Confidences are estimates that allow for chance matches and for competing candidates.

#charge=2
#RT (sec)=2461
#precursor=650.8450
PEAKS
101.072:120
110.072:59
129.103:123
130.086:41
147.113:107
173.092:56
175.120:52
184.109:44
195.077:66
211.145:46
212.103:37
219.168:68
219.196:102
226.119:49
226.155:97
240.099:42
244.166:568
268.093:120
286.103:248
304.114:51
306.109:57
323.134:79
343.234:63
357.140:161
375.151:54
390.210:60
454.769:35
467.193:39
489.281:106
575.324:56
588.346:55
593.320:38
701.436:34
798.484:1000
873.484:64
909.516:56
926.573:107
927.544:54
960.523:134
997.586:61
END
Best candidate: DSTAQPLVVSGAR
Certainty: 99%
Competing matches: none
Modifications: none; Calculated monoisotopic mass: 1299.6783 Da; Bond coverage: 8 of 12; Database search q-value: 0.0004; Source protein: GH25853p (Dmel\CG10132, Q9VIU8); Residues: 475-487; Residues the ladder does not order: D1-T3, S10-A12
Fragment ions:
- 175.120: y1
- 390.210: y4
- 489.281: y5
- 588.346: y6
- 701.436: y7
- 798.484: y8
- 997.586: y10
- 304.114: b3
- 375.151: b4
- 909.516: y9-NH3
- 454.769: y9-H2O^2
- 286.103: b3-H2O
- 357.140: b4-H2O
- 173.092: TA internal
- 211.145: PL internal
- 226.119: QP internal
- 101.072: Q immonium

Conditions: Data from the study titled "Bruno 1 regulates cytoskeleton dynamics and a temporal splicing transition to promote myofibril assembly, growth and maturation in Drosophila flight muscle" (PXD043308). The sample analysed here came from Drosophila melanogaster. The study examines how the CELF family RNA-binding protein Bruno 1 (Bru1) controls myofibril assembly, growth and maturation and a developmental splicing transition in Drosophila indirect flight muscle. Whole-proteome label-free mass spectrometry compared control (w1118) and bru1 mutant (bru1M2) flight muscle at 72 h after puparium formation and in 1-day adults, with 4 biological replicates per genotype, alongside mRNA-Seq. Recorded for this sample: material: flight muscle. The digest was prepared with trypsin. The measurements used Q Exactive HF as the mass spectrometer and HCD for fragmentation.